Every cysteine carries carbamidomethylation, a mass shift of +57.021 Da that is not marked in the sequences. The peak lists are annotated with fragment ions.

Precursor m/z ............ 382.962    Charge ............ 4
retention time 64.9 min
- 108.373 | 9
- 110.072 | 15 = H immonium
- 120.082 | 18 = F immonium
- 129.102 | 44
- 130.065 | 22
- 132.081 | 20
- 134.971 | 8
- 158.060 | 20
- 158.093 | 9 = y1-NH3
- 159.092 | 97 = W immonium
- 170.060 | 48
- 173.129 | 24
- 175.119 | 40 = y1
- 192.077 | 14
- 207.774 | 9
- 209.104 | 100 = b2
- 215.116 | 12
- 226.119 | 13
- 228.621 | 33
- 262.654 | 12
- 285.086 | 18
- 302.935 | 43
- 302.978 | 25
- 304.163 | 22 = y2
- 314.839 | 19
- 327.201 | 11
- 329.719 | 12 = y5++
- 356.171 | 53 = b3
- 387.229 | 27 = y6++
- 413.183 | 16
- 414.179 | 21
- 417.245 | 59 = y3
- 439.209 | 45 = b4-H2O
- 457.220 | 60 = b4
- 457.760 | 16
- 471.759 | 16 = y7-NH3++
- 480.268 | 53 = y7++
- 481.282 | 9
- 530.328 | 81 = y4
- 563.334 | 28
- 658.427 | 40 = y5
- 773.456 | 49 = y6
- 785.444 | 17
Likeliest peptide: AHFTIWDKLLER
Confidence: 99%
Intensity explained: 61%
Bonds covered: 10 of 11
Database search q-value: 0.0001
Protein's organism: Homo sapiens
Residues the ladder does not order: A1-H2

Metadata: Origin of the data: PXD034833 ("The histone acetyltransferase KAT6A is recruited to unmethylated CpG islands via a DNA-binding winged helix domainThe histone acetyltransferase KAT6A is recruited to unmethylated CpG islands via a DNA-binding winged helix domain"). The material is from Homo sapiens. Conditions of this sample: strain: HEK293; material: cells; extract: FLAG immunoprecipitation. Protease: trypsin. Recorded with HCD fragmentation (instrument: Q Exactive HF).